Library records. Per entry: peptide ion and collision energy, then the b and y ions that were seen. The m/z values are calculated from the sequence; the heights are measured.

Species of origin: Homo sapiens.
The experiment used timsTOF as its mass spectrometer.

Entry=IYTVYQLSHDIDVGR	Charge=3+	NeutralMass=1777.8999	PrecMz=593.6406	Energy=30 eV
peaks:
(277.1547,42) [b2] / (331.2088,37) [y3] / (378.2024,27) [b3] / (406.2065,31) [y7^2] / (446.2358,20) [y4] / (506.2645,31) [y9^2] /
(559.3198,25) [y5] / (570.2938,29) [y10^2] / (651.8255,28) [y11^2] / (674.3468,26) [y6] / (701.3597,55) [y12^2] / (751.8835,32) [y13^2] /
(833.4152,100) [y14^2] / (898.4377,22) [y8] / (1011.5218,11) [y9] / (1139.5803,19) [y10] / (1302.6437,16) [y11]

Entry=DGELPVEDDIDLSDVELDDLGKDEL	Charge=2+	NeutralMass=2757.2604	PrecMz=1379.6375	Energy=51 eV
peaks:
(302.0983,64) [b3] / (415.1823,57) [b4] / (504.2664,40) [y4] / (512.2351,24) [b5] / (561.2878,100) [y5] / (611.3035,43) [b6] /
(674.3719,36) [y6] / (740.3461,27) [b7] / (789.3989,39) [y7] / (855.3730,22) [b8] / (904.4258,56) [y8] / (970.4000,23) [b9] /
(1017.5099,56) [y9] / (1083.4840,50) [b10] / (1146.5525,26) [y10] / (1198.5110,68) [b11] / (1245.6208,20) [y11] / (1311.5951,71) [b12] /
(1360.6478,23) [y12] / (1398.6271,27) [b13] / (1447.6798,22) [y13] / (1560.7639,23) [y14] / (1612.7224,21) [b15]

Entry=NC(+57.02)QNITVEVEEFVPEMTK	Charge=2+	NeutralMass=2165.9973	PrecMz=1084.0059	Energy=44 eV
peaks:
(248.1605,80) [y2] / (275.0808,19) [b2] / (379.2010,45) [y3] / (403.1394,35) [b3] / (508.2436,41) [y4] / (517.1824,54) [b4] /
(605.2963,100) [y5] / (630.2664,84) [b5] / (704.3647,23) [y6] / (731.3141,27) [b6] / (830.3825,43) [b7] / (959.4251,65) [b8] /
(980.4758,35) [y8] / (1058.4935,12) [b9] / (1109.5183,25) [y9] / (1187.5361,23) [b10] / (1208.5868,22) [y10] / (1316.5787,20) [b11] /
(1337.6294,32) [y11] / (1436.6978,23) [y12] / (1537.7455,32) [y13] / (1562.7156,31) [b13]

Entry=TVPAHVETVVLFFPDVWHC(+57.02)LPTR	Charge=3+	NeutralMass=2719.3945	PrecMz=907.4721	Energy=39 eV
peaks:
(373.2194,33) [y3] / (467.7533,56) [b9^2] / (485.2398,66) [y7^2] / (486.3035,23) [y4] / (506.2722,23) [b5] / (517.2875,34) [b10^2] /
(534.7740,52) [y8^2] / (573.8295,53) [b11^2] / (605.3406,40) [b6] / (640.8138,55) [y10^2] / (646.3341,38) [y5] / (647.3637,42) [b12^2] /
(714.3481,60) [y11^2] / (720.8979,59) [b13^2] / (734.3832,56) [b7] / (783.3930,44) [y6] / (787.8823,67) [y12^2] / (835.4308,77) [b8] /
(876.4720,36) [b16^2] / (893.9585,16) [y14^2] / (934.4993,52) [b9] / (969.4724,28) [y7] / (969.5117,15) [b17^2] / (994.0165,58) [y16^2] /
(1033.5676,48) [b10] / (1038.0411,47) [b18^2] / (1058.5378,43) [y17^2] / (1068.5408,29) [y8] / (1108.0720,100) [y18^2] / (1146.6517,39) [b11] /
(1174.5985,40) [b20^2] / (1176.6016,30) [y19^2] / (1183.5677,40) [y9] / (1212.1201,67) [y20^2] / (1260.6465,50) [y21^2] / (1280.6205,34) [y10] /
(1293.7201,44) [b12] / (1427.6888,35) [y11] / (1440.7886,42) [b13] / (1574.7573,29) [y12]

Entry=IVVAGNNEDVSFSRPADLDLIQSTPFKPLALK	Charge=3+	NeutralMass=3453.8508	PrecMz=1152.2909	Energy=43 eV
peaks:
(383.2653,64) [b4] / (551.3370,32) [y10^2] / (900.0193,61) [y16^2] / (913.5870,31) [y8] / (1011.5106,36) [b10] / (1014.6346,50) [y9] /
(1179.1650,81) [y21^2] / (1457.7509,24) [b27^2] / (1562.8193,100) [b29^2]

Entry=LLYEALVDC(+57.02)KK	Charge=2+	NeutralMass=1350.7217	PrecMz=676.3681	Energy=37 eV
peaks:
(227.1754,31) [b2] / (275.2078,29) [y2] / (390.2387,44) [b3] / (435.2384,33) [y3] / (519.2813,24) [b4] / (550.2654,68) [y4] /
(590.3184,27) [b5] / (649.3338,53) [y5] / (703.4025,27) [b6] / (762.4178,100) [y6] / (833.4550,95) [y7] / (962.4976,28) [y8] /
(1125.5609,39) [y9] / (1238.6449,12) [y10]

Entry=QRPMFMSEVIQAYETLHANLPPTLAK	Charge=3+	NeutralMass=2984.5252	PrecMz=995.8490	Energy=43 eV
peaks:
(513.2602,58) [b4] / (610.3018,100) [b10^2] / (626.3872,71) [y6] / (853.5142,45) [y8] / (924.5513,23) [y9] / (1061.6102,37) [y10]

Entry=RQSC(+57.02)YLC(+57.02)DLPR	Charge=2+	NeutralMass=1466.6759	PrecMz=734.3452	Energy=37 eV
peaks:
(372.1990,34) [b3] / (385.2558,100) [y3] / (660.3134,37) [y5] / (695.2930,31) [b5] / (773.3975,27) [y6] / (1083.4346,21) [b8] /
(1196.5187,20) [b9] / (1311.5820,25) [y10]

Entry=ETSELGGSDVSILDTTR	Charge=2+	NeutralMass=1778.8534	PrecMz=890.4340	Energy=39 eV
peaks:
(276.1666,45) [y2] / (318.1296,58) [b3] / (377.2143,27) [y3] / (447.1722,66) [b4] / (492.2412,67) [y4] / (560.2562,100) [b5] /
(605.3253,35) [y5] / (617.2777,39) [b6] / (674.2991,33) [b7] / (718.4094,22) [y6] / (761.3312,45) [b8] / (805.4414,33) [y7] /
(876.3582,22) [b9] / (904.5098,26) [y8] / (975.4266,45) [b10] / (1019.5367,42) [y9] / (1106.5688,30) [y10] / (1163.5902,29) [y11] /
(1175.5426,21) [b12] / (1220.6117,67) [y12] / (1288.6267,33) [b13] / (1333.6958,19) [y13] / (1462.7384,31) [y14]